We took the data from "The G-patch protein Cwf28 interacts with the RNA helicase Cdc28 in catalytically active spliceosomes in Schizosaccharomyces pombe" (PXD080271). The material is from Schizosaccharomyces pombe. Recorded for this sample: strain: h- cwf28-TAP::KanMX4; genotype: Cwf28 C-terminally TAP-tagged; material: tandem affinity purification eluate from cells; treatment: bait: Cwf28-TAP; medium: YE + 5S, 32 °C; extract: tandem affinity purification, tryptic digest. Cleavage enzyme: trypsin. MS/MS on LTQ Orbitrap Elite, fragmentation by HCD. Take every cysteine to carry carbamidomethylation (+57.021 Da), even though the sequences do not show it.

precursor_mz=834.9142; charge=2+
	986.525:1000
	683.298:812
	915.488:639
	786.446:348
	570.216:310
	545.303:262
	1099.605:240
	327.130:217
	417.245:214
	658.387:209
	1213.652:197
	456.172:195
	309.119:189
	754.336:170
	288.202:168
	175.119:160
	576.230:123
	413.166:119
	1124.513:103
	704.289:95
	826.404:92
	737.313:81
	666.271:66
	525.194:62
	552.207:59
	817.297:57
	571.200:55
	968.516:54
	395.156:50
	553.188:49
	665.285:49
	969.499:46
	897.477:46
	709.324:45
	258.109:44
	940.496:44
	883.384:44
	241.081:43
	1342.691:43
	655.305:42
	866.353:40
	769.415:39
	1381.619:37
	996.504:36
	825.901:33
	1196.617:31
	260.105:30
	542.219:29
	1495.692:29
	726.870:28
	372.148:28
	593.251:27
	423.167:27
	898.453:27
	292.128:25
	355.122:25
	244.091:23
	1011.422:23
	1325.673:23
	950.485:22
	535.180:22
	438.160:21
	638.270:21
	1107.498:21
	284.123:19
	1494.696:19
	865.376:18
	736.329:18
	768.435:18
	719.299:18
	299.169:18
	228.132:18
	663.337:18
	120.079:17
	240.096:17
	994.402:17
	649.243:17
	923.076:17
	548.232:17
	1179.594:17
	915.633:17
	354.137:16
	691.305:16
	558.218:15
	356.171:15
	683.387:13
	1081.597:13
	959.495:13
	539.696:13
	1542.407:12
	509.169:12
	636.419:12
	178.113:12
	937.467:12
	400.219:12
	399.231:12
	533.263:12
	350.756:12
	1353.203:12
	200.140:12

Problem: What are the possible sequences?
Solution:
  [Gln->pyro-Glu]-QSQENLAEQLQELR, firm

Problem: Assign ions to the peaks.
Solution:
175.119  y1 +R
288.202  y2 +L
417.245  y3 +E
545.303  y4 +Q
658.387  y5 +L
786.446  y6 +Q
915.488  y7 +E
986.525  y8 +A
1099.605  y9 +L
1213.652  y10 +N
1342.691  y11 +E
327.130  b3 +[Gln->pyro-Glu]-QSQ
456.172  b4 +E
570.216  b5 +N
683.298  b6 +L
754.336  b7 +A
883.384  b8 +E
1124.513  b10 +QL
1381.619  b12 +QE
1494.696  b13 +L
399.231  y3-H2O
400.219  y3-NH3
768.435  y6-H2O
769.415  y6-NH3
897.477  y7-H2O
968.516  y8-H2O
969.499  y8-NH3
1081.597  y9-H2O
1196.617  y10-NH3
1325.673  y11-NH3
663.337  y11-NH3 2+
726.870  y12-H2O 2+
309.119  b3-H2O
438.160  b4-H2O
552.207  b5-H2O
553.188  b5-NH3
665.285  b6-H2O
666.271  b6-NH3
736.329  b7-H2O
737.313  b7-NH3
865.376  b8-H2O
866.353  b8-NH3
994.402  b9-NH3
1107.498  b10-NH3
542.219  a5
655.305  a6
825.901  precursor-H2O 2+
826.404  precursor-NH3 2+
200.140  int NL-CO
228.132  int NL
240.096  int QE-H2O
244.091  int EN
258.109  int QE
299.169  int NLA
354.137  int QEN-H2O
372.148  int QEN
1495.692  b13 isotope

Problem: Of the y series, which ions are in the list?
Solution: y1, y2, y3, y4, y5, y6, y7, y8, y9, y10 and y11.

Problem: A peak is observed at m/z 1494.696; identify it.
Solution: m/z 1494.696 represents b13, namely the first 13 residues (QSQENLAEQLQEL), charge 1+.